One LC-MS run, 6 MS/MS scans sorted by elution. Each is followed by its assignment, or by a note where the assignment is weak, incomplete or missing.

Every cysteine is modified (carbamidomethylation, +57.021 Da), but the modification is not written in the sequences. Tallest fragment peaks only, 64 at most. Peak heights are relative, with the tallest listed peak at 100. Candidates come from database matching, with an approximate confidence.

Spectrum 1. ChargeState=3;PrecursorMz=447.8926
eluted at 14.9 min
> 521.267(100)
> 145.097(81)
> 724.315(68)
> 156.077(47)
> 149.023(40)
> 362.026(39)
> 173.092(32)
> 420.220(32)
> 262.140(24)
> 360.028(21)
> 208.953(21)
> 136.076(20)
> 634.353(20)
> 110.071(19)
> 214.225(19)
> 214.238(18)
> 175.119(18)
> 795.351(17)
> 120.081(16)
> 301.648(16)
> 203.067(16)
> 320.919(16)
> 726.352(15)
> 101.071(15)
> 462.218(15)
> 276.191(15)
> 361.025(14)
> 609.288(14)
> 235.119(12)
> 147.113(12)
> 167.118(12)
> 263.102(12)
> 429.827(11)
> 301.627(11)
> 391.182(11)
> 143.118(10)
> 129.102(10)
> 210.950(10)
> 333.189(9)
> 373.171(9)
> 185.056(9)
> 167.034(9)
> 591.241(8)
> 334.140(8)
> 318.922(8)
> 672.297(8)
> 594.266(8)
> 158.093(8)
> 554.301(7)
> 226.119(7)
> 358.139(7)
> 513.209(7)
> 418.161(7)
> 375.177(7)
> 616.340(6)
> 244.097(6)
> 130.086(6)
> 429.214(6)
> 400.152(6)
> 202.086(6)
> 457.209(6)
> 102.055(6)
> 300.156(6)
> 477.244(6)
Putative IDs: none found

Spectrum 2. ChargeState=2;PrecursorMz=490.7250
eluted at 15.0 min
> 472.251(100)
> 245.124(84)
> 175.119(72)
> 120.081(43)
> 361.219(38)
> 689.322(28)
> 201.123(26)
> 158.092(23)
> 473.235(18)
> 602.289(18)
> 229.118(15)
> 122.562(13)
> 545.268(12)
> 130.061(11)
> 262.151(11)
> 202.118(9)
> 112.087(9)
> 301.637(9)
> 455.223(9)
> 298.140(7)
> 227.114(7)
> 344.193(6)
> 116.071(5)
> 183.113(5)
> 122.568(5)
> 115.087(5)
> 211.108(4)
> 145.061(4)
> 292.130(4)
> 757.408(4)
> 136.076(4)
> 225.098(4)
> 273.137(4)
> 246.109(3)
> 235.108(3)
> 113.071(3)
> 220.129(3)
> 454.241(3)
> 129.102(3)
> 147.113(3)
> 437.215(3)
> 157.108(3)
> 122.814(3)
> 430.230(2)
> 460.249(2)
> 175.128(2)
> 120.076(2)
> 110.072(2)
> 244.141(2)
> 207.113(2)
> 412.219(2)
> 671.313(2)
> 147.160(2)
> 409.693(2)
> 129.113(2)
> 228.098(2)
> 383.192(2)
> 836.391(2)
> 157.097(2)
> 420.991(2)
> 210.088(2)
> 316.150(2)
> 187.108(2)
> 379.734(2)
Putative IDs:
#1 SGFSGPSGER, fair, 80%
Explained peaks: R-NH3 immonium 112.087, F immonium 120.081, R immonium 129.113, b2 145.061, y1-H2O 157.108, y1-NH3 158.092, y1 175.119, y5++ 273.137, b3 292.130, y8-H2O++ 409.693, y5 545.268, y6 602.289, y7-H2O 671.313, y7 689.322, y8 836.391

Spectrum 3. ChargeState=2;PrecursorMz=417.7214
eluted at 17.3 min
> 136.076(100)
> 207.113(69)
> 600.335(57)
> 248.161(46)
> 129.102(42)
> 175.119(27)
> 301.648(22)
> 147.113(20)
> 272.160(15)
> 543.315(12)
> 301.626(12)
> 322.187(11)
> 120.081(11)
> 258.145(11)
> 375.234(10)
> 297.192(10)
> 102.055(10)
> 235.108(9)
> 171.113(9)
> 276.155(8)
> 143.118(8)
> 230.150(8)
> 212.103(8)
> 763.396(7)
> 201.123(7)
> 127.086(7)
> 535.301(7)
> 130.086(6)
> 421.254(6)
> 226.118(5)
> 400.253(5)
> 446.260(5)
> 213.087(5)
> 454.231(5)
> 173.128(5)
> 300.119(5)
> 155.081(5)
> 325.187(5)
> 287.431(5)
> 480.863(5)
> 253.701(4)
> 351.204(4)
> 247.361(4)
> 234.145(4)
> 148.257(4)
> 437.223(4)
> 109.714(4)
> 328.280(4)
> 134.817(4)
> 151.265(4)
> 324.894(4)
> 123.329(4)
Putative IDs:
#1 AYGPGLEK, good, 95%
Mods: none
Chemical formula: C38H59N9O12
Error: -0.1 ppm
Matched intensity: 61%
Cleavages seen: 6 of 7
Order not shown by the fragments: G5-L6
Explained peaks: E immonium 102.055, int GP-CO 127.086, y1-H2O 129.102, y1-NH3 130.086, Y immonium 136.076, int GL-CO 143.118, y1 147.113, int GP 155.081, int GL 171.113, a2 207.113, int GPG 212.103, b2 235.108, y2-H2O 258.145, y5++ 272.160, y2 276.155, int GPGL 325.187, y4 446.260, y5 543.315, y6 600.335, y7 763.396

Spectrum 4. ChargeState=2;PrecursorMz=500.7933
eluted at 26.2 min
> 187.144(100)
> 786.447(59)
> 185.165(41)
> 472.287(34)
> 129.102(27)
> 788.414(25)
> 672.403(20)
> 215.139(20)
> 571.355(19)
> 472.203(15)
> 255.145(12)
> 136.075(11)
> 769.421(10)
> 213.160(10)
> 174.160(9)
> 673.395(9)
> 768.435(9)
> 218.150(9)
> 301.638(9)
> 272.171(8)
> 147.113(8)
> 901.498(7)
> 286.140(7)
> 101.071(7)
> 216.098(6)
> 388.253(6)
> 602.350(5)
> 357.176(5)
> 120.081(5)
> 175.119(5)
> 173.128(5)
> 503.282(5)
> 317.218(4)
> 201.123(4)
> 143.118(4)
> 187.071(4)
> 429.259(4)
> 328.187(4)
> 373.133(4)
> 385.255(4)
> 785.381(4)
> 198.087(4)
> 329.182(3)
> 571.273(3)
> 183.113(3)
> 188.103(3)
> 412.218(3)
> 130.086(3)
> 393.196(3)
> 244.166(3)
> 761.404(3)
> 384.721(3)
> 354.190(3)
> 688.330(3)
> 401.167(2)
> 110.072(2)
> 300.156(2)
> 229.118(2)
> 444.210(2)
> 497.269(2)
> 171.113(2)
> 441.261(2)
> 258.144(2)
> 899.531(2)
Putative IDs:
#1 TVGVTITGPR, good, 85%
#2 TNLGVNIAAK, speculative, 5%
Another sequence also explains some of the peaks.
Mods: none
Chemical formula: C43H77N13O14
Error: +0.8 ppm
Matched intensity: 7%
Cleavages seen: 5 of 9
Order not shown by the fragments: V4-G8
Explained peaks (first sequence): a2 173.128, y1 175.119, b2-H2O 183.113, b2 201.123, y2-NH3 255.145, b3 258.144, y2 272.171, y9-H2O++ 441.261, y9 899.531

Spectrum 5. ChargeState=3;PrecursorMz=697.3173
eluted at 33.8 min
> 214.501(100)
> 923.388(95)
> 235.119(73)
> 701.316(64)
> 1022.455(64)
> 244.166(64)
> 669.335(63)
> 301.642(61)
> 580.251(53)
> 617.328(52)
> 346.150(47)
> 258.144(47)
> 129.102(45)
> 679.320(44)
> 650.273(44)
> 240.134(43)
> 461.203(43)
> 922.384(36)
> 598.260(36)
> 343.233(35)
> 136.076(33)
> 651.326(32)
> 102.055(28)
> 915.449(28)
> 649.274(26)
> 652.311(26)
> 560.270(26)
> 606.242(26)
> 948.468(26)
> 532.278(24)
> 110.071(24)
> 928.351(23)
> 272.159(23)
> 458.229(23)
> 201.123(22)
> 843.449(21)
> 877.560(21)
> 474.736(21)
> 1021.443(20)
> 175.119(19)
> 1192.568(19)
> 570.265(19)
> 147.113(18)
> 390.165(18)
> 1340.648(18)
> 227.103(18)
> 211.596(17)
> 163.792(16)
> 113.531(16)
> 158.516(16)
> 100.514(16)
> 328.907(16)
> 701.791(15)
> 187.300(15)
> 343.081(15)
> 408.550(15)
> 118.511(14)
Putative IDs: unassigned

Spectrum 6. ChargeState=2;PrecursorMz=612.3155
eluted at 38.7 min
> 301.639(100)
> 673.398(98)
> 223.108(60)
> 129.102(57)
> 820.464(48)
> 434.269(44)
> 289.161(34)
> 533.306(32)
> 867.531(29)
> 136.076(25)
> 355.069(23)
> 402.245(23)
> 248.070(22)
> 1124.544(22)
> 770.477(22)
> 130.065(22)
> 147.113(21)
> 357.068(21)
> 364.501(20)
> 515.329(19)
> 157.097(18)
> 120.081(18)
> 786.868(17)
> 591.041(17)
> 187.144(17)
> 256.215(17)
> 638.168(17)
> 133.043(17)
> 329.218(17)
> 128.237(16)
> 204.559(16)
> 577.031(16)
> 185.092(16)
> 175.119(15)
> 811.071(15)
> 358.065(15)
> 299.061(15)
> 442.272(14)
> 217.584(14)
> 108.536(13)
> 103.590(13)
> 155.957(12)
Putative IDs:
#1 VGSCFSALIGGR, good, 95%
Mods: only the fixed ones
Chemical formula: C52H86N16O16S
Error: +2.9 ppm
Matched intensity: 34%
Cleavages seen: 8 of 11
Order not shown by the fragments: S3-C4, S6-A7
Explained peaks: F immonium 120.081, a2 129.102, C(cam) immonium 133.043, b2 157.097, y1 175.119, y3 289.161, y4 402.245, y5 515.329, y7 673.398, y8 820.464, y11 1124.544

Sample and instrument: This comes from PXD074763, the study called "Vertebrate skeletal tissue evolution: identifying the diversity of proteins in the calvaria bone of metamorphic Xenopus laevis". Derived from Xenopus laevis. Sample details: material: calvaria bone (frontoparietal); time: stage NF60 (metamorphic tadpole). Proteolytic enzyme: trypsin. Note that the data were acquired on Q Exactive HF-X with HCD fragmentation.